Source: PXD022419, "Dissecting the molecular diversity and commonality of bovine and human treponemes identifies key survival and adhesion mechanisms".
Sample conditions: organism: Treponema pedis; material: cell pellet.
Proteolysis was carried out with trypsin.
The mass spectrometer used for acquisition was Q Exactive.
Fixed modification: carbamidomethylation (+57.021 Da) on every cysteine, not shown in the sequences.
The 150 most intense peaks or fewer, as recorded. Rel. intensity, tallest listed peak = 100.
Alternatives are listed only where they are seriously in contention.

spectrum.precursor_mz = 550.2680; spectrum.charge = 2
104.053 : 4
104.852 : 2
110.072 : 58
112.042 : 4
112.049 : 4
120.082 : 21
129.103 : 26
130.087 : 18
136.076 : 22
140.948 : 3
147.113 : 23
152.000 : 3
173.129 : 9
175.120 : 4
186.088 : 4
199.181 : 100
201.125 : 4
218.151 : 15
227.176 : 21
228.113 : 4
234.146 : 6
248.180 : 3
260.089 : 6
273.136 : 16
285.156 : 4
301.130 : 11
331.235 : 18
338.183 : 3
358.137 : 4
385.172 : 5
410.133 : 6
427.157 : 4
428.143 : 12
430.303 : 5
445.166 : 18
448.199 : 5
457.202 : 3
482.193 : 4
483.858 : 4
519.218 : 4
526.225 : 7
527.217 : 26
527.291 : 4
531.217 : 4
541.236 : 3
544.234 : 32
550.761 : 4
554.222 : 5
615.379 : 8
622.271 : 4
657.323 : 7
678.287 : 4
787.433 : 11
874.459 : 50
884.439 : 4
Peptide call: HYFSSMISK [fairly confident, 95%]
Mods: none
Formula: C50H74N12O14S
Mass error: +4.2 ppm
Explained intensity: 32%
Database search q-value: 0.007
Measured neutral mass: 1098.521 Da
Annotated peaks: y1 147.11 | y2 234.15 | b2 301.13 | b3 448.20 | y1-18 129.10 | y1-17 130.09 | a2 273.14 | immonium M 104.05 | immonium H 110.07 | immonium F 120.08 | immonium Y 136.08